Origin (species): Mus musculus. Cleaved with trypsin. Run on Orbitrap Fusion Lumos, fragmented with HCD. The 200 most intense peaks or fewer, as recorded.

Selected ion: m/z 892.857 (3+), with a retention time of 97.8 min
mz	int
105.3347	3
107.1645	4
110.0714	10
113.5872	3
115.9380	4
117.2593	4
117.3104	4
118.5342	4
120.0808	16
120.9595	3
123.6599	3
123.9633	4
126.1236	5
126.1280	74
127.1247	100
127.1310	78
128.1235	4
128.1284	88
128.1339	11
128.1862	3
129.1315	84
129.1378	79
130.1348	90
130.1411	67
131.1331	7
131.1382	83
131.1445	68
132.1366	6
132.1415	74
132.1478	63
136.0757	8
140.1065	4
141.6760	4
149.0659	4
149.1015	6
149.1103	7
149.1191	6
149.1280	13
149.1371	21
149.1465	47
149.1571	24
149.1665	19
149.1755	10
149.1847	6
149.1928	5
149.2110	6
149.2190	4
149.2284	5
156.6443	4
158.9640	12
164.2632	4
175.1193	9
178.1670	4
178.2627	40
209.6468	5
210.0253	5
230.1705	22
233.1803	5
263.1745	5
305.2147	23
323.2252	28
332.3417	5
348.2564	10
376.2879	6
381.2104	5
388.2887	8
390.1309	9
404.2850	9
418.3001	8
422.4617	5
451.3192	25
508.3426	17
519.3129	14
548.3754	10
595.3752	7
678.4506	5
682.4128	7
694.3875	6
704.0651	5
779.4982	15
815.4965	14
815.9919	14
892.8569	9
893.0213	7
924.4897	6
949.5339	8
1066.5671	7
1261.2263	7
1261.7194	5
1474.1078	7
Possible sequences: {"[TMTpro]-VDLYEAANK[TMTpro]WVTAVGK[TMTpro]": 0.99}
Molecular formula: C105[13C]21H201N23[15N]6O33
Calculated monoisotopic mass: 2675.5468 Da
Intensity explained: 68%
Backbone bonds with an ion: 8 of 15
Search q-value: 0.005
Protein match: Prostaglandin E synthase 2 (Ptges2, Q8BWM0)
Position in protein: 304-319
Protein's organism: Mus musculus
Order not fixed by the main ion series: L3-E5, N8-V11, A13-V14
Peak annotations:
* 126.12 = reporter ion
* 126.13 = reporter ion
* 127.12 = reporter ion
* 127.13 = reporter ion
* 128.12 = reporter ion
* 128.13 = reporter ion
* 128.13 = reporter ion
* 129.13 = reporter ion
* 129.14 = reporter ion
* 130.13 = reporter ion
* 130.14 = reporter ion
* 131.13 = reporter ion
* 131.14 = reporter ion
* 131.14 = reporter ion
* 132.14 = reporter ion
* 132.14 = reporter ion
* 132.15 = reporter ion
* 136.08 = Y immonium
* 305.21 = tag ion
* 376.29 = a_1
* 404.29 = b_1
* 451.32 = y_1
* 508.34 = y_2
* 519.31 = b_2
* 678.45 = y_4
* 779.50 = y_5
* 892.86 = p+++
* 924.49 = b_5
* 949.53 = b_11++
* 1066.57 = b_7